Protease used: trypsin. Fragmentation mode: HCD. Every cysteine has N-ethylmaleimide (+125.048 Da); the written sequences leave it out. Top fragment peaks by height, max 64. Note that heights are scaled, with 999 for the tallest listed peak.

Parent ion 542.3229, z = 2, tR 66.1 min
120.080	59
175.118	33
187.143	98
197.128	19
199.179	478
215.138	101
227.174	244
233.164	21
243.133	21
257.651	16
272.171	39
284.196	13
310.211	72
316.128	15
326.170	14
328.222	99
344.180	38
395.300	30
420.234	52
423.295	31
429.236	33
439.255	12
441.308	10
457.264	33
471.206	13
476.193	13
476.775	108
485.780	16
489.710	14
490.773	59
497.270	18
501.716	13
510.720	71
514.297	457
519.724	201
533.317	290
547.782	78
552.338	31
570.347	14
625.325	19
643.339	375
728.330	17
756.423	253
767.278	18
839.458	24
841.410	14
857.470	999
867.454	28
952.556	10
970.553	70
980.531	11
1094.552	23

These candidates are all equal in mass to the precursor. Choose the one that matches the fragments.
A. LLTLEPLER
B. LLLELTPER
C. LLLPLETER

A fits best. b and y ions with a match: 13 for A, 6 for B and 6 for C.

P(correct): 0.99
Peak assignments: 857.470: y7; 199.179: a2; 514.297: y4; 643.339: y5; 533.317: parent-H2O++; 756.423: y6; 227.174: b2; 476.775: y8-H2O++; 215.138: internal LT; 328.222: b3; 187.143: internal LT-CO; 310.211: b3-H2O; 970.553: y8; 420.234: y7-H2O++; 344.180: internal TLE; 175.118: y1; 457.264: internal LTLE; 429.236: y7++; 552.338: b5-H2O; 423.295: b4-H2O; 839.458: y7-H2O; 243.133: internal LE; 197.128: internal LT-H2O; 625.325: y5-H2O; 497.270: y4-NH3; 257.651: y4++; 485.780: y8++; 326.170: internal TLE-H2O; 570.347: b5; 441.308: b4